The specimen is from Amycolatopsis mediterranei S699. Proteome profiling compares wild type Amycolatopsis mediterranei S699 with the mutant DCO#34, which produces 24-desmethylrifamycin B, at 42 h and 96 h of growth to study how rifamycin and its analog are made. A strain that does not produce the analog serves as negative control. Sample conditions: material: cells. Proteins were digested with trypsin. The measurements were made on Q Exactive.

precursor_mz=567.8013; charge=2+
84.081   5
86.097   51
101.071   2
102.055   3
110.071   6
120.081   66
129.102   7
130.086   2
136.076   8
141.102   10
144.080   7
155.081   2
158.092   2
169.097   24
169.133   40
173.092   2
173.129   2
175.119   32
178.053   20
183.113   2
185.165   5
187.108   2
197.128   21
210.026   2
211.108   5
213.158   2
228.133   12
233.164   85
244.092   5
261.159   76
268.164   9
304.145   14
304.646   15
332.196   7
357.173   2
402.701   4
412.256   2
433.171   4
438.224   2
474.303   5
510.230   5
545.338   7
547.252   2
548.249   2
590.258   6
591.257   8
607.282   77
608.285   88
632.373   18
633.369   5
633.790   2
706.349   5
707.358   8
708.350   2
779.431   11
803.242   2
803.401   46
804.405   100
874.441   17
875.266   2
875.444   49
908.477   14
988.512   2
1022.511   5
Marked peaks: 175.119 -> y1 +R, 510.230 -> y4 +GYD, 607.282 -> y5 +P, 304.145 -> y5²⁺, 706.349 -> y6 +V, 803.401 -> y7 +P, 874.441 -> y8 +A, 261.159 -> b2 +FL, 332.196 -> b3 +A, 158.092 -> y1-NH3, 590.258 -> y5-NH3, 233.164 -> a2, 141.102 -> int AP-CO, 155.081 -> int PG, 169.097 -> int AP, 169.133 -> int PV-CO, 197.128 -> int PV, 268.164 -> int APV, 433.171 -> int PGYD, 86.097 -> immonium L/I, 120.081 -> immonium F, 136.076 -> immonium Y
Best candidate: FLAPVPGYDR (0.99)
Formula: C54H79N13O14 | Calculated mass: 1133.5869 Da | Mass error: +1.0 ppm | Matched intensity: 57% | Backbone bonds with an ion: 6 of 9 | Residues whose order the peaks leave open: F1-L2, G7-D9
Apparently also in the isolation window: LNEFSASVLR (2+), giving 228.133 -> b2, 357.173 -> b3, 474.303 -> y4, 545.338 -> y5, 632.373 -> y6, 908.477 -> y8